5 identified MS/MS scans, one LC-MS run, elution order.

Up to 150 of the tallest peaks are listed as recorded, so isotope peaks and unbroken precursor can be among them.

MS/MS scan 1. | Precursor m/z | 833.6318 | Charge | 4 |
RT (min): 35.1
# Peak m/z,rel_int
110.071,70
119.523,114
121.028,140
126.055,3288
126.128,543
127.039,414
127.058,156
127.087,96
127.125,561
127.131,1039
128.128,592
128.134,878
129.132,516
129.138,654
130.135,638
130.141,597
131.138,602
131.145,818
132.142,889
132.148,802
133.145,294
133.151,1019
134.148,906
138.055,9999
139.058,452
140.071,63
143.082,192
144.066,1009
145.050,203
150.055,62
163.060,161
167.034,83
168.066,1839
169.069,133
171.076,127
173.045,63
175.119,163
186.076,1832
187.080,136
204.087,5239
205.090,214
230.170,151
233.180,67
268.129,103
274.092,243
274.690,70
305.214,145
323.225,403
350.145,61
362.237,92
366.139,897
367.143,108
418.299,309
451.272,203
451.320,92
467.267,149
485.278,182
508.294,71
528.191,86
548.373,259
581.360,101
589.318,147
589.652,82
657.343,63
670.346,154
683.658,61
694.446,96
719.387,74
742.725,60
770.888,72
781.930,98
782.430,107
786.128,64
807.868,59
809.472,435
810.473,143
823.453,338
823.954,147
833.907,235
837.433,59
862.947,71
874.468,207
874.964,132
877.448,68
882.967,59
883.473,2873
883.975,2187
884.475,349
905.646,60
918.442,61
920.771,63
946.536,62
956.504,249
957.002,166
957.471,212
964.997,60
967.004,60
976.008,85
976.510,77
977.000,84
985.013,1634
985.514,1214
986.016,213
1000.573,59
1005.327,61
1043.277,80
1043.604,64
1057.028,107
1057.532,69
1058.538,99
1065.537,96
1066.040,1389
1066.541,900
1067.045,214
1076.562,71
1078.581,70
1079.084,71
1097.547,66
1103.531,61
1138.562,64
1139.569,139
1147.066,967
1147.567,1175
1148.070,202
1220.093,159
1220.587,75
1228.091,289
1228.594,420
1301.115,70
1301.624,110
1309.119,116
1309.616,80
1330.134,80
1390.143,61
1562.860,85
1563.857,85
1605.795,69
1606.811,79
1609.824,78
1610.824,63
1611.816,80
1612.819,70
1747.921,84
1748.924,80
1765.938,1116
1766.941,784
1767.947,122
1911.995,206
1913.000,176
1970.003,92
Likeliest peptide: (+304.21)-LYLDHNN(+1768.64)LTR
P(correct): 90%
Mass error: +1.5 ppm
Intensity explained: 80%
Source protein: Fibromodulin (FMOD, Q06828)
Order not fixed by the main ion series: L3-D4, H5-T9
Assigned peaks: 175.119 = y1 | 418.299 = b1 | 581.360 = b2 | 809.472 = b4 | 485.278 = y4-H2O | 138.055 = HexNAc fragment | 144.066 = HexNAc fragment | 168.066 = HexNAc-2H2O | 186.076 = HexNAc-H2O | 204.087 = HexNAc | 366.139 = HexHexNAc | 589.318 = Y1^3 | 883.473 = Y1^2 | 956.504 = Y1+Fuc^2 | 985.013 = Y2^2 | 1066.040 = Y3^2 | 1147.066 = Y4^2 | 1228.091 = Y5^2 | 1765.938 = Y1 | 1911.995 = Y1+Fuc | 305.214 = whole tag | 126.128 = reporter ion | 127.125 = reporter ion | 127.131 = reporter ion | 128.128 = reporter ion | 128.134 = reporter ion | 129.132 = reporter ion | 129.138 = reporter ion | 130.135 = reporter ion | 130.141 = reporter ion | 131.138 = reporter ion | 131.145 = reporter ion | 132.142 = reporter ion | 132.148 = reporter ion | 133.145 = reporter ion | 133.151 = reporter ion | 134.148 = reporter ion | 139.058 = HexNAc fragment+i | 169.069 = HexNAc-2H2O+i | 187.080 = HexNAc-H2O+i | 205.090 = HexNAc+i | 367.143 = HexHexNAc+i | 589.652 = Y1^3+i | 810.473 = b4+i | 883.975 = Y1^2+i | 884.475 = Y1^2+2i | 957.002 = Y1+Fuc^2+i | 985.514 = Y2^2+i | 986.016 = Y2^2+2i | 1066.541 = Y3^2+i | 1067.045 = Y3^2+2i | 1147.567 = Y4^2+i | 1148.070 = Y4^2+2i | 1228.594 = Y5^2+i | 1766.941 = Y1+i | 1767.947 = Y1+2i | 1913.000 = Y1+Fuc+i

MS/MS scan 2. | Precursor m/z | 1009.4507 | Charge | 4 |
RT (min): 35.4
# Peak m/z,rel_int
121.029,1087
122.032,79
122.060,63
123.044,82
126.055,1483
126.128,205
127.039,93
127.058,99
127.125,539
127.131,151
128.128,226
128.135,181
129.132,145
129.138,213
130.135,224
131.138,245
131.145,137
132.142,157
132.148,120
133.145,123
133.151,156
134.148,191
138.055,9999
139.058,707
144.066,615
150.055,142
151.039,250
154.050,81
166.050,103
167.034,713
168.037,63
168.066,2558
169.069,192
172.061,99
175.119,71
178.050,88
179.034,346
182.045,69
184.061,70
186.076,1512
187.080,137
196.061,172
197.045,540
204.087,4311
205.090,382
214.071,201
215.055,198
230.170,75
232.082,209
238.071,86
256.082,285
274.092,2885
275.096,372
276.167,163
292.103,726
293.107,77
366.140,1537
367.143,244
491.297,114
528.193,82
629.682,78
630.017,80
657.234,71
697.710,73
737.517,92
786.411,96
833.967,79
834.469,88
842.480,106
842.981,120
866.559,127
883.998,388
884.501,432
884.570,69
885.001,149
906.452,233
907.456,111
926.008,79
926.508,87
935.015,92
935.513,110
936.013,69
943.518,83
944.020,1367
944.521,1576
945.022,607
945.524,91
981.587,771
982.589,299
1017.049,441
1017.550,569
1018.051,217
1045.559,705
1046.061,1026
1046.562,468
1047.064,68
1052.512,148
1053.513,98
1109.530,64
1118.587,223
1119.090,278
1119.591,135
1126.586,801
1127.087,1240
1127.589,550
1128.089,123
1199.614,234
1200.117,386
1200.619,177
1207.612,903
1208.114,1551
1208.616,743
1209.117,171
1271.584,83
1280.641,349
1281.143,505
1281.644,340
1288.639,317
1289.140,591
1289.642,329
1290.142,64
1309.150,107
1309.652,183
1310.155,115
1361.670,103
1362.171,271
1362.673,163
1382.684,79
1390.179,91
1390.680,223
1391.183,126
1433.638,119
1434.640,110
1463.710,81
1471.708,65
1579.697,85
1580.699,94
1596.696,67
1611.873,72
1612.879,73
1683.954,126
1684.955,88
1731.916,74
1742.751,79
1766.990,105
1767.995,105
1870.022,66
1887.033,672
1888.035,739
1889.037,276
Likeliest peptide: (+304.21)-K(+304.21)EDALN(+2350.83)ETR
P(correct): 90%
Mass error: -0.4 ppm
Intensity explained: 77%
Source protein: Clusterin (CLU, P10909)
Order not fixed by the main ion series: K1-E2, A4-E7, T8-R9
Assigned peaks: 276.167 = y2 | 866.559 = b2 | 981.587 = b3 | 491.297 = b3^2 | 138.055 = HexNAc fragment | 144.066 = HexNAc fragment | 168.066 = HexNAc-2H2O | 186.076 = HexNAc-H2O | 204.087 = HexNAc | 274.092 = NeuAc-H2O | 292.103 = NeuAc | 366.140 = HexHexNAc | 842.480 = Y0^2 | 944.020 = Y1^2 | 1017.049 = Y1+Fuc^2 | 1045.559 = Y2^2 | 1118.587 = Y2+Fuc^2 | 1126.586 = Y3^2 | 1207.612 = Y4^2 | 1288.639 = Y5^2 | 1683.954 = Y0 | 1887.033 = Y1 | 126.128 = reporter ion | 127.125 = reporter ion | 127.131 = reporter ion | 128.128 = reporter ion | 128.135 = reporter ion | 129.132 = reporter ion | 129.138 = reporter ion | 130.135 = reporter ion | 131.138 = reporter ion | 131.145 = reporter ion | 132.142 = reporter ion | 132.148 = reporter ion | 133.145 = reporter ion | 133.151 = reporter ion | 134.148 = reporter ion | 139.058 = HexNAc fragment+i | 169.069 = HexNAc-2H2O+i | 187.080 = HexNAc-H2O+i | 205.090 = HexNAc+i | 275.096 = NeuAc-H2O+i | 293.107 = NeuAc+i | 367.143 = HexHexNAc+i | 842.981 = Y0^2+i | 944.521 = Y1^2+i | 945.022 = Y1^2+2i | 945.524 = Y1^2+3i | 982.589 = b3+i | 1017.550 = Y1+Fuc^2+i | 1018.051 = Y1+Fuc^2+2i | 1046.061 = Y2^2+i | 1046.562 = Y2^2+2i | 1047.064 = Y2^2+3i | 1119.090 = Y2+Fuc^2+i | 1119.591 = Y2+Fuc^2+2i | 1127.087 = Y3^2+i | 1127.589 = Y3^2+2i | 1128.089 = Y3^2+3i | 1208.114 = Y4^2+i | 1208.616 = Y4^2+2i | 1209.117 = Y4^2+3i | 1289.140 = Y5^2+i | 1289.642 = Y5^2+2i | 1290.142 = Y5^2+3i | 1684.955 = Y0+i | 1888.035 = Y1+i | 1889.037 = Y1+2i

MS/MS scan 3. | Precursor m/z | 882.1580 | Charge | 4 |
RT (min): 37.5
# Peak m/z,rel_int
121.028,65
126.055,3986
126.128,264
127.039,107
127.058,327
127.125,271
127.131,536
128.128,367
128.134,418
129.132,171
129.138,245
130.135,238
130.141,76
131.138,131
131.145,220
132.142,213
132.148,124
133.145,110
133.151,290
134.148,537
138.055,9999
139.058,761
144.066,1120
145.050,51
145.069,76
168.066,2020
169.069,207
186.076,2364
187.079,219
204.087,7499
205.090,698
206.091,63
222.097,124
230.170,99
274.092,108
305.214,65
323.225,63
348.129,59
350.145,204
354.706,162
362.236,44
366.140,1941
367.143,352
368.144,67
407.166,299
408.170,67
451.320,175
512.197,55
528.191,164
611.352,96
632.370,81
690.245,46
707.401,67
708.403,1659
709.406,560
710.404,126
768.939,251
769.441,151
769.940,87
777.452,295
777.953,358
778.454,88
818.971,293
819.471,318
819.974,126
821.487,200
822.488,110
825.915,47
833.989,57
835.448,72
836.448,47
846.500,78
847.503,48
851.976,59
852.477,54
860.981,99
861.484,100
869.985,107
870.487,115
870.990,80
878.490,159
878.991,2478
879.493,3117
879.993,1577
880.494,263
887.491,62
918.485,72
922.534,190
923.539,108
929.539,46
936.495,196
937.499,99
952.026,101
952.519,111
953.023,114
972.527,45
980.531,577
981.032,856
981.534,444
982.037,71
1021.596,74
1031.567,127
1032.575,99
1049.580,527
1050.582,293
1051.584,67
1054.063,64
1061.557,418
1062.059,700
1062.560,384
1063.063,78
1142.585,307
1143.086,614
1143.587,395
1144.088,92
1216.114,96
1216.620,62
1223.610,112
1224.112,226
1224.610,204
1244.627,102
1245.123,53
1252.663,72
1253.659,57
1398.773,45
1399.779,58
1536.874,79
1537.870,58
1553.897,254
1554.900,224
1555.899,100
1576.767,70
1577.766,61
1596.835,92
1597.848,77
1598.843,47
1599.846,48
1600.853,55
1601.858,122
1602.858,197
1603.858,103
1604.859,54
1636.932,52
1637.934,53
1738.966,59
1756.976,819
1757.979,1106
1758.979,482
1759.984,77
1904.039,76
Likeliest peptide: (+304.21)-GGN(+1971.72)VTLPC(+57.02)K(+304.21)
P(correct): 90%
Mass error: -1.5 ppm
Intensity explained: 81%
Source protein: Hyaluronan and proteoglycan link protein 1 (HAPLN1, P10915)
Order not fixed by the main ion series: G1-V4, P7-C8
Assigned peaks: 451.320 = y1 | 708.403 = y3 | 354.706 = y3^2 | 821.487 = y4 | 922.534 = y5 | 138.055 = HexNAc fragment | 144.066 = HexNAc fragment | 168.066 = HexNAc-2H2O | 186.076 = HexNAc-H2O | 204.087 = HexNAc | 366.140 = HexHexNAc | 528.191 = Hex2HexNAc | 777.452 = Y0^2 | 878.991 = Y1^2 | 952.026 = Y1+Fuc^2 | 980.531 = Y2^2 | 1061.557 = Y3^2 | 1142.585 = Y4^2 | 1223.610 = Y5^2 | 1553.897 = Y0 | 1756.976 = Y1 | 305.214 = whole tag | 126.128 = reporter ion | 127.125 = reporter ion | 127.131 = reporter ion | 128.128 = reporter ion | 128.134 = reporter ion | 129.132 = reporter ion | 129.138 = reporter ion | 130.135 = reporter ion | 130.141 = reporter ion | 131.138 = reporter ion | 131.145 = reporter ion | 132.142 = reporter ion | 132.148 = reporter ion | 133.145 = reporter ion | 133.151 = reporter ion | 134.148 = reporter ion | 139.058 = HexNAc fragment+i | 145.069 = HexNAc fragment+i | 169.069 = HexNAc-2H2O+i | 187.079 = HexNAc-H2O+i | 205.090 = HexNAc+i | 206.091 = HexNAc+2i | 367.143 = HexHexNAc+i | 368.144 = HexHexNAc+2i | 709.406 = y3+i | 710.404 = y3+2i | 777.953 = Y0^2+i | 778.454 = Y0^2+2i | 822.488 = y4+i | 879.493 = Y1^2+i | 879.993 = Y1^2+2i | 880.494 = Y1^2+3i | 923.539 = y5+i | 952.519 = Y1+Fuc^2+i | 953.023 = Y1+Fuc^2+2i | 981.032 = Y2^2+i | 981.534 = Y2^2+2i | 982.037 = Y2^2+3i | 1062.059 = Y3^2+i | 1062.560 = Y3^2+2i | 1063.063 = Y3^2+3i | 1143.086 = Y4^2+i | 1143.587 = Y4^2+2i | 1144.088 = Y4^2+3i | 1224.112 = Y5^2+i | 1224.610 = Y5^2+2i | 1554.900 = Y0+i | 1555.899 = Y0+2i | 1757.979 = Y1+i | 1758.979 = Y1+2i | 1759.984 = Y1+3i

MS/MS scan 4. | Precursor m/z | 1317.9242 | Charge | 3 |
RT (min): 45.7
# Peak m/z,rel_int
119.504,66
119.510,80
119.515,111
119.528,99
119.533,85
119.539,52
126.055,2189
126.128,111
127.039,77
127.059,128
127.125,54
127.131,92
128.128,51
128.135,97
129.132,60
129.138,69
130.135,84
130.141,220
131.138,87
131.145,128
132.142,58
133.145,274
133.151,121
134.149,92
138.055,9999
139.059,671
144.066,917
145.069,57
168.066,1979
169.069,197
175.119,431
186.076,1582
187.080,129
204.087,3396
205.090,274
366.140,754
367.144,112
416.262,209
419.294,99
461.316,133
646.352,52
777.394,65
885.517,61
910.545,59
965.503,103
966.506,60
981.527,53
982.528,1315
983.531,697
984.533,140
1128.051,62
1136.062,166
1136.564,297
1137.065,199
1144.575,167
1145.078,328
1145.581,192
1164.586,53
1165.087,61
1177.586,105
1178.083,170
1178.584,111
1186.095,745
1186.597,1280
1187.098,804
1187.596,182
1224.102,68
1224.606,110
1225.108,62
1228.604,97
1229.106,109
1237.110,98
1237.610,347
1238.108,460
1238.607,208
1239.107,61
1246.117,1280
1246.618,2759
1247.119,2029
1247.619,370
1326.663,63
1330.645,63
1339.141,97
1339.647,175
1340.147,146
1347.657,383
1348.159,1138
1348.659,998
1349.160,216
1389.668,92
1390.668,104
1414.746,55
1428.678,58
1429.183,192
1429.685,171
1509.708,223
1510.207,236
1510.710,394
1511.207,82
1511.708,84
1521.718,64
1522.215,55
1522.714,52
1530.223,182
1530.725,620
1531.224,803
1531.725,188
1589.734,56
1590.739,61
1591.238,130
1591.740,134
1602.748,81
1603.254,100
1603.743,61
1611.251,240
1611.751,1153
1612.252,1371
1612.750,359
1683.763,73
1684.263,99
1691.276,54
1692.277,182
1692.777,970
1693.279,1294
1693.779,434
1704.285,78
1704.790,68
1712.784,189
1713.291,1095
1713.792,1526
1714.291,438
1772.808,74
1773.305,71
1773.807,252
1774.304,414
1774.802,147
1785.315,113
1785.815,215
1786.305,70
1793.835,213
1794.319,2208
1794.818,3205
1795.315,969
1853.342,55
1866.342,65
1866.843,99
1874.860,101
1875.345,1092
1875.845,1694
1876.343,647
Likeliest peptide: (+304.21)-RGTFTDC(+57.02)ALAN(+1663.61)MTEQIR
P(correct): 90%
Mass error: +1.3 ppm
Intensity explained: 51%
Source protein: Collagen alpha-2(VI) chain (COL6A2, P12110)
Order not fixed by the main ion series: G2-D6, C7-E14, Q15-I16
Assigned peaks: 175.119 = y1 | 416.262 = y3 | 461.316 = b1 | 982.528 = b6 | 965.503 = b6-NH3 | 138.055 = HexNAc fragment | 144.066 = HexNAc fragment | 168.066 = HexNAc-2H2O | 186.076 = HexNAc-H2O | 204.087 = HexNAc | 366.140 = HexHexNAc | 1144.575 = Y0^2 | 1246.117 = Y1^2 | 1347.657 = Y2^2 | 1509.708 = Y4^2 | 126.128 = reporter ion | 127.125 = reporter ion | 127.131 = reporter ion | 128.128 = reporter ion | 128.135 = reporter ion | 129.132 = reporter ion | 129.138 = reporter ion | 130.135 = reporter ion | 130.141 = reporter ion | 131.138 = reporter ion | 131.145 = reporter ion | 132.142 = reporter ion | 133.145 = reporter ion | 133.151 = reporter ion | 134.149 = reporter ion | 139.059 = HexNAc fragment+i | 145.069 = HexNAc fragment+i | 169.069 = HexNAc-2H2O+i | 187.080 = HexNAc-H2O+i | 205.090 = HexNAc+i | 367.144 = HexHexNAc+i | 966.506 = b6-NH3+i | 983.531 = b6+i | 984.533 = b6+2i | 1145.078 = Y0^2+i | 1145.581 = Y0^2+2i | 1246.618 = Y1^2+i | 1247.119 = Y1^2+2i | 1247.619 = Y1^2+3i | 1348.159 = Y2^2+i | 1348.659 = Y2^2+2i | 1349.160 = Y2^2+3i | 1510.207 = Y4^2+i | 1510.710 = Y4^2+2i | 1511.207 = Y4^2+3i

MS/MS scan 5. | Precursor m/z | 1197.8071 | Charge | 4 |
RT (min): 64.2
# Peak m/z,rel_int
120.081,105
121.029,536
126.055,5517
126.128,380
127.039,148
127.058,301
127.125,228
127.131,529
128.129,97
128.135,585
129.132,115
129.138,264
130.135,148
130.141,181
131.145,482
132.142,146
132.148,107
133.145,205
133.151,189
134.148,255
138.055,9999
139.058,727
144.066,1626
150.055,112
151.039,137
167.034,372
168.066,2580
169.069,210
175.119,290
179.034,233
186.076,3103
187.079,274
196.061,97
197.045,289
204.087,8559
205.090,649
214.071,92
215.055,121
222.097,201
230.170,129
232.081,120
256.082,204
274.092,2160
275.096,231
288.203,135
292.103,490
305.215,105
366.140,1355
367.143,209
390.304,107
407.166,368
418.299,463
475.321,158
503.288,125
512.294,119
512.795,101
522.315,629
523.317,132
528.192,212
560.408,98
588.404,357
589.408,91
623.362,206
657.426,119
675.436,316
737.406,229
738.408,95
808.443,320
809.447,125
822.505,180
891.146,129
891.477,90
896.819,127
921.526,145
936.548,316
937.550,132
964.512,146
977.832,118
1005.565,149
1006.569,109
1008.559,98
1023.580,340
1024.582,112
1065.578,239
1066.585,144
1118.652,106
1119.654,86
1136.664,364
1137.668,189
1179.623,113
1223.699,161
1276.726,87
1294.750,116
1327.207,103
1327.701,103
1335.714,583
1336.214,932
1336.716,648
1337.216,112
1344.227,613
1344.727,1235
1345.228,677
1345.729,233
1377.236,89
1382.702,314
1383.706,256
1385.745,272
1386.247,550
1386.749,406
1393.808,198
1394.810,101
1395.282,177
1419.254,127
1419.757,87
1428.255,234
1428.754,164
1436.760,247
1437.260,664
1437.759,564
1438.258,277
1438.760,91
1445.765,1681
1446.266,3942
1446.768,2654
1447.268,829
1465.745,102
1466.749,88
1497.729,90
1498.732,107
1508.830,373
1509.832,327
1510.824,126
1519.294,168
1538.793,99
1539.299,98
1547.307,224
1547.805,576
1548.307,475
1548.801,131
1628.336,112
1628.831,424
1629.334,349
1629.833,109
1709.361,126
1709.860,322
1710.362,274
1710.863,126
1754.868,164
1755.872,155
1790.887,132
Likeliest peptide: (+304.21)-LGLSFNSISAVDNGSLANTPHLR with an N-glycan of about 2101 Da, composition not settled
P(correct): 90%
Assigned peaks: 175.119 = y1 | 288.203 = y2 | 522.315 = y4 | 623.362 = y5 | 737.406 = y6 | 808.443 = y7 | 921.526 = y8 | 1065.578 = y10 | 1179.623 = y11 | 418.299 = b1 | 475.321 = b2 | 588.404 = b3 | 675.436 = b4 | 822.505 = b5 | 936.548 = b6 | 1023.580 = b7 | 1136.664 = b8 | 1223.699 = b9 | 1393.808 = b11 | 1508.830 = b12 | 657.426 = b4-H2O | 1005.565 = b7-H2O | 1118.652 = b8-H2O | 390.304 = a1 | 138.055 = HexNAc fragment | 144.066 = HexNAc fragment | 168.066 = HexNAc-2H2O | 186.076 = HexNAc-H2O | 204.087 = HexNAc | 274.092 = NeuAc-H2O | 292.103 = NeuAc | 366.140 = HexHexNAc | 528.192 = Hex2HexNAc | 1344.227 = Y0^2 | 1445.765 = Y1^2 | 1547.307 = Y2^2 | 1628.336 = Y3^2 | 1709.361 = Y4^2 | 120.081 = imm. F | 305.215 = whole tag | 126.128 = reporter ion | 127.125 = reporter ion | 127.131 = reporter ion | 128.129 = reporter ion | 128.135 = reporter ion | 129.132 = reporter ion | 129.138 = reporter ion | 130.135 = reporter ion | 130.141 = reporter ion | 131.145 = reporter ion | 132.142 = reporter ion | 132.148 = reporter ion | 133.145 = reporter ion | 133.151 = reporter ion | 134.148 = reporter ion | 139.058 = HexNAc fragment+i | 169.069 = HexNAc-2H2O+i | 187.079 = HexNAc-H2O+i | 205.090 = HexNAc+i | 275.096 = NeuAc-H2O+i | 367.143 = HexHexNAc+i | 523.317 = y4+i | 589.408 = b3+i | 738.408 = y6+i | 809.447 = y7+i | 937.550 = b6+i | 1006.569 = b7-H2O+i | 1024.582 = b7+i | 1066.585 = y10+i | 1119.654 = b8-H2O+i | 1137.668 = b8+i | 1344.727 = Y0^2+i | 1345.228 = Y0^2+2i | 1345.729 = Y0^2+3i | 1394.810 = b11+i | 1446.266 = Y1^2+i | 1446.768 = Y1^2+2i | 1447.268 = Y1^2+3i | 1509.832 = b12+i | 1510.824 = b12+2i | 1547.805 = Y2^2+i | 1548.307 = Y2^2+2i | 1548.801 = Y2^2+3i | 1709.860 = Y4^2+i | 1710.362 = Y4^2+2i | 1710.863 = Y4^2+3i

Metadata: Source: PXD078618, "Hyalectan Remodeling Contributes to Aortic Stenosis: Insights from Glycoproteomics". Sample origin: Homo sapiens. Proteolytic enzyme: trypsin. The spectra come from Orbitrap Ascend, and fragmentation was by HCD.